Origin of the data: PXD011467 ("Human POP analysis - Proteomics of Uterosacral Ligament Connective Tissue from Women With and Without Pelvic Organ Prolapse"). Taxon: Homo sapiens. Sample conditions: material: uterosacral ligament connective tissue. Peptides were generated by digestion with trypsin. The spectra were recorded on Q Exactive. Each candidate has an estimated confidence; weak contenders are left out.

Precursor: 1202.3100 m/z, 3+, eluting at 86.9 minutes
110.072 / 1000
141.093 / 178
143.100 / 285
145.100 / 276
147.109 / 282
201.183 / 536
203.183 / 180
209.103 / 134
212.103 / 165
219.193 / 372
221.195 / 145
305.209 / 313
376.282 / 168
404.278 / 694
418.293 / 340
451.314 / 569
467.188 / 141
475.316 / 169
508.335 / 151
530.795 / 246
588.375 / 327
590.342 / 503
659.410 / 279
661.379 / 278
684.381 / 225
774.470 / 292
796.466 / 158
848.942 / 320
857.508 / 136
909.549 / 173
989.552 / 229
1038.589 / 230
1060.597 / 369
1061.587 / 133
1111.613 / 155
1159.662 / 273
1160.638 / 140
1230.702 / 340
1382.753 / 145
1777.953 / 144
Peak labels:
m/z 110.072: imm(H)
m/z 209.103: internal AH
m/z 212.103: internal PN
m/z 305.209: tag ion
m/z 376.282: a1
m/z 404.278: b1
m/z 451.314: y1
m/z 467.188: internal HVDD
m/z 475.316: b2
m/z 588.375: y2
m/z 590.342: b3
m/z 659.410: y3
m/z 661.379: b4
m/z 684.381: b11 2+
m/z 774.470: b5
m/z 796.466: y4
m/z 848.942: b14 2+
m/z 857.508: b6-H2O
m/z 909.549: y5
m/z 989.552: b7
m/z 1060.597: b8
m/z 1111.613: y7
m/z 1159.662: b9
m/z 1230.702: b10
m/z 1382.753: y10
m/z 1777.953: y14
Potential peptides: {"(+304.21)-VADALTNAVAHVDDMPNALSALSDLHAHK(+304.21)": "strong"}
Mods: an iTRAQ 8-plex tag on the N-terminus and an iTRAQ 8-plex tag on K29 | Formula: C142[13C]14H254N44[15N]2O49S | Mass error: +4.2 ppm | Matched intensity: 69% | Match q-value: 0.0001 | Protein match: Hemoglobin subunit alpha (HBA1, P69905) | Precursor neutral mass: 3603.908 Da | Stretches of unproven order: T6-N7, V12-D14, P16-L19, S20-L22, S23-D24